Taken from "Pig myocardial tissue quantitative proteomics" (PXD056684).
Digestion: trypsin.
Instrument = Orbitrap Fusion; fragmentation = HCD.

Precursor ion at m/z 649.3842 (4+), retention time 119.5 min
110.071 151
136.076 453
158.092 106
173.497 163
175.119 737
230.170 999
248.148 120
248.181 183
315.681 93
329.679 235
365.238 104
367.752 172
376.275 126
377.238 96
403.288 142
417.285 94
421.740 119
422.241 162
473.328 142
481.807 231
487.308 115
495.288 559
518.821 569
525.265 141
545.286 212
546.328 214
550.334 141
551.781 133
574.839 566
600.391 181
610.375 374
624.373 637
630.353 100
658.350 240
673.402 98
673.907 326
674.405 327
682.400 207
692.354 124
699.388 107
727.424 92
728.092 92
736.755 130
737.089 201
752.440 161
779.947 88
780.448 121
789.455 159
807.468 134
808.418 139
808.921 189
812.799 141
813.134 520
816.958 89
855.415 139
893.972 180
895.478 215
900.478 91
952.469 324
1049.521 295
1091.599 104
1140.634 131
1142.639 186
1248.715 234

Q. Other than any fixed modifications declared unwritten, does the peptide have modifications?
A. Yes - a TMT 6/10/11-plex tag on the N-terminus, a TMT 6/10/11-plex tag on K2 and a TMT 6/10/11-plex tag on K11.

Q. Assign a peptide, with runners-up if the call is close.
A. [+229.1629]-FK[+229.1629]VEEGVVPDK[+229.1629]EYVLR
Est. probability: 99%
Not ruled out: none

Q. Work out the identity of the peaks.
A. 175.119 is y(1); 550.334 is y(4); 518.821 is y(6)++; 1248.715 is y(8); 752.440 is y(11)++; 816.958 is y(12)++; 377.238 is b(1); 367.752 is b(2)++; 417.285 is b(3)++; 481.807 is b(4)++; 546.328 is b(5)++; 574.839 is b(6)++; 624.373 is b(7)++; 673.907 is b(8)++; 779.947 is b(10)++; 682.400 is b(12)+++; 736.755 is b(13)+++; 807.468 is b(15)+++; 158.092 is y(1)-NH3; 487.308 is K[+229.1629]E internal; 699.388 is PDK[+229.1629]E internal; 136.076 is imm Y; 230.170 is tag ion; 674.405 is b(8)++ M+1; 737.089 is b(13)+++ M+1; 780.448 is b(10)++ M+1
Apparently also in the isolation window: [+229.1629]-AGHYIEPPYFPLC[+57.0215]R (3+), giving 495.288 is b(3); 545.286 is y(4); 658.350 is b(4); 692.354 is y(5); 855.415 is y(6); 900.478 is b(6); 952.469 is y(7); 1049.521 is y(8)